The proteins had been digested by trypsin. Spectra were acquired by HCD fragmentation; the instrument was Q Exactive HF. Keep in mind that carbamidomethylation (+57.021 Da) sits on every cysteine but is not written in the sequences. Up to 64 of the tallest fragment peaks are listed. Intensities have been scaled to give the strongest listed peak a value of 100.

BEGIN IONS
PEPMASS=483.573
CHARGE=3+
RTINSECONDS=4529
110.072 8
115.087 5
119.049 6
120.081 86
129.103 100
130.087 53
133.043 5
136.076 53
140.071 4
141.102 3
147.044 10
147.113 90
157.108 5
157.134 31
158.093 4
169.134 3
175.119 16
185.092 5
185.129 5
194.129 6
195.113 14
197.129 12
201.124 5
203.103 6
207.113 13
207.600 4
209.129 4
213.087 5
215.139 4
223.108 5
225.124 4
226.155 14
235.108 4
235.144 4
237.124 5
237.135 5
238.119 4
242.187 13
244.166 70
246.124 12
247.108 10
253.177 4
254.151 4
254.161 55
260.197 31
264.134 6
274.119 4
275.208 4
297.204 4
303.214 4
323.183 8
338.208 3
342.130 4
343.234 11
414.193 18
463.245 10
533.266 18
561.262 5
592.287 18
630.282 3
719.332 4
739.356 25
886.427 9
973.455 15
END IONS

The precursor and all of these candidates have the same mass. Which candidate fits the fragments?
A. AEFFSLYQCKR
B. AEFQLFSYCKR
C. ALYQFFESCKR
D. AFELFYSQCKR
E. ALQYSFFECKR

E fits best.

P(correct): 0.99
Interpreted peaks: immonium F at 120.081 | immonium C(cam) at 133.043 | immonium Y at 136.076 | y1-H2O at 157.108 | a2 at 157.134 | y1-NH3 at 158.093 | y1 at 175.119 | b2 at 185.129 | y2 at 303.214 | y3 at 463.245 | y4 at 592.287 | y5 at 739.356 | y6 at 886.427 | y7 at 973.455